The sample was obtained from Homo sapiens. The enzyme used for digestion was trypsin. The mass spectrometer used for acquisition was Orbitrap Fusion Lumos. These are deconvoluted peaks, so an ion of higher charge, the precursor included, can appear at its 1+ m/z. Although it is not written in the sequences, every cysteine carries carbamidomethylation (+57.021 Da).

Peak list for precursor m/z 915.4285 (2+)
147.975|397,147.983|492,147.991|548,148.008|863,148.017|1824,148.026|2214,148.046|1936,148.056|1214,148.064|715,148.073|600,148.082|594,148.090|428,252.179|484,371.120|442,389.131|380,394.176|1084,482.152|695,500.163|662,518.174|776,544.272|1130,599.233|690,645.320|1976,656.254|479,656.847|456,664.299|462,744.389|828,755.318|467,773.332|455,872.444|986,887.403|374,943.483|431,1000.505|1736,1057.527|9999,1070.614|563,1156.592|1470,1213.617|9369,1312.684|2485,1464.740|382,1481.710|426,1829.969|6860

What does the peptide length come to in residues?
Peptide length = 19 residues.

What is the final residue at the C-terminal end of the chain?
Residue: arginine (R).

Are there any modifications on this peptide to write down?
Yes; a heavy SILAC label on R19.

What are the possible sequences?
EDGSEVGVGGAQVTGSNTR(+10.01)
How sure: 0.99

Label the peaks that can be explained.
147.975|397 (unknown),147.983|492 (unknown),147.991|548 (unknown),148.008|863 (unknown),148.017|1824 (unknown),148.026|2214 (unknown),148.046|1936 (unknown),148.056|1214 (unknown),148.064|715 (unknown),148.073|600 (unknown),148.082|594 (unknown),148.090|428 (unknown),252.179|484 (unknown),371.120|442 (b4-18),389.131|380 (b4),394.176|1084 (unknown),482.152|695 (unknown),500.163|662 (b5-18),518.174|776 (b5),544.272|1130 (y5),599.233|690 (b6-18),645.320|1976 (y6),656.254|479 (b7-18),656.847|456 (y14(2+)),664.299|462 (unknown),744.389|828 (y7),755.318|467 (b8-18),773.332|455 (b8),872.444|986 (y8),887.403|374 (unknown),943.483|431 (y9),1000.505|1736 (y10),1057.527|9999 (y11),1070.614|563 (unknown),1156.592|1470 (y12),1213.617|9369 (y13),1312.684|2485 (y14),1464.740|382 (unknown),1481.710|426 (unknown),1829.969|6860 (unknown)

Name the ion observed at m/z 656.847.
The peak at m/z 656.847 is assigned to y14(2+), which represents the last 14 residues (VGVGGAQVTGSNTR), charge 2+.